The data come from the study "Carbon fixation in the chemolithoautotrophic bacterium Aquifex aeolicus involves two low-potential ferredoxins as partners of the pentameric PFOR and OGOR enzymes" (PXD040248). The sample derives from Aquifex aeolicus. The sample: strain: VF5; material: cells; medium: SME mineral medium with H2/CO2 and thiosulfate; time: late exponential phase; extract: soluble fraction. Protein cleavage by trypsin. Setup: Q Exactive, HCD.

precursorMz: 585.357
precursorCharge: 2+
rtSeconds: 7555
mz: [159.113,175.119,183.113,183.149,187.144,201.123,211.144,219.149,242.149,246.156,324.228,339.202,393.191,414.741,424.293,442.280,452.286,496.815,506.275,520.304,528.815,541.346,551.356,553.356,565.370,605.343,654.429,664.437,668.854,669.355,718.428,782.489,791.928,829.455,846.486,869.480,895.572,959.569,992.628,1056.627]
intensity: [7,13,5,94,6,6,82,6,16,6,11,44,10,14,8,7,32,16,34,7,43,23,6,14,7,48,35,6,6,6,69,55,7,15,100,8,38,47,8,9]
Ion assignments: y(1) = 175.119 | a(2) = 183.149 | b(2) = 211.144 | internal IQ = 242.149 | y(2) = 246.156 | b(3) = 324.228 | internal PIQ = 339.202 | y(3) = 393.191 | a(4) = 424.293 | y(4)-64 = 442.280 | b(4) = 452.286 | y(9)-64^2+ = 496.815 | y(4) = 506.275 | y(9)-17^2+ = 520.304 | y(9)^2+ = 528.815 | y(5)-64 = 541.346 | internal PIQLV = 551.356 | parent-64^2+ = 553.356 | b(5) = 565.370 | y(5) = 605.343 | y(6)-64 = 654.429 | b(6) = 664.437 | y(6) = 718.428 | y(7)-64 = 782.489 | y(7)-17 = 829.455 | y(7) = 846.486 | y(8)-64 = 895.572 | y(8) = 959.569 | y(9)-64 = 992.628 | y(9) = 1056.627
Putative IDs:
1) LPIQLVLM[+15.9949]AR, 99%
Elemental formula: C53H96N14O13S | Calculated mass: 1168.7002 Da | Intensity explained: 93% | Protein match: Ferredoxin oxidoreductase (ENJ61_06580, A0A7C5Q589) | Location: 125-134 | Order not fixed by the main ion series: none